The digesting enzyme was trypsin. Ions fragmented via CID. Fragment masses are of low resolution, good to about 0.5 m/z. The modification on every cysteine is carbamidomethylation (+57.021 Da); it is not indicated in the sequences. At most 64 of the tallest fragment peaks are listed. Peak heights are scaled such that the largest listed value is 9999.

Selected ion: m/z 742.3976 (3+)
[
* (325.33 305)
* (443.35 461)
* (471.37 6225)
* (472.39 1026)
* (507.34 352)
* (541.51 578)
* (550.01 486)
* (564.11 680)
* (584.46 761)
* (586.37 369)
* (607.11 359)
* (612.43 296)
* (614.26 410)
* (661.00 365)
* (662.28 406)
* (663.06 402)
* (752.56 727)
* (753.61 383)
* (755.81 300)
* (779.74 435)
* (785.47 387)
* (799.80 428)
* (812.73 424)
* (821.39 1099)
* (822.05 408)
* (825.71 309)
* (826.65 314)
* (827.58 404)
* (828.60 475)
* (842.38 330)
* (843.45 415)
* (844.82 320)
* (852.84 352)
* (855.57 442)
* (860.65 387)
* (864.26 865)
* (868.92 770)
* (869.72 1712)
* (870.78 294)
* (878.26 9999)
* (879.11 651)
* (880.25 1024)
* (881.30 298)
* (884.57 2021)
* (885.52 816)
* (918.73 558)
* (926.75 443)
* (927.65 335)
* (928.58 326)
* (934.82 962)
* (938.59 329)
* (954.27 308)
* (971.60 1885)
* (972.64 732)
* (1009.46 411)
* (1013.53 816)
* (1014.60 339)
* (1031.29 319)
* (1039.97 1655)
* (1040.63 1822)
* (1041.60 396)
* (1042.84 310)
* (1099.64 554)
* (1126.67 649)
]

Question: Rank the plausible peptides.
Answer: {"KDGVWQAVEIQSWNIPNIK": "99%"}

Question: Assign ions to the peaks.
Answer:
| m/z | ion |
|---|---|
| 878.26 | b15^2+ |
| 471.37 | y4 |
| 884.57 | y7 or b8 |
| 971.60 | y8 |
| 1039.97 | b18^2+ or y18-18^2+ |
| 821.39 | b14^2+ |
| 472.39 | y4 isotope |
| 1013.53 | b9 |
| 584.46 | y5 |
| 972.64 | y8 isotope |
| 1126.67 | b10 |
| 1099.64 | y9 |
| 785.47 | b7 |
| 586.37 | b5 |
| 607.11 | y10^2+ |
| 507.34 | b9^2+ |
| 1014.60 | b9 isotope |

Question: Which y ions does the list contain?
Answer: y4, y5, y8, y9 and y10.

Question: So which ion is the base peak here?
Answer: The signal at m/z 878.26 is annotated b15^2+: the first 15 residues (KDGVWQAVEIQSWNI), charge 2+.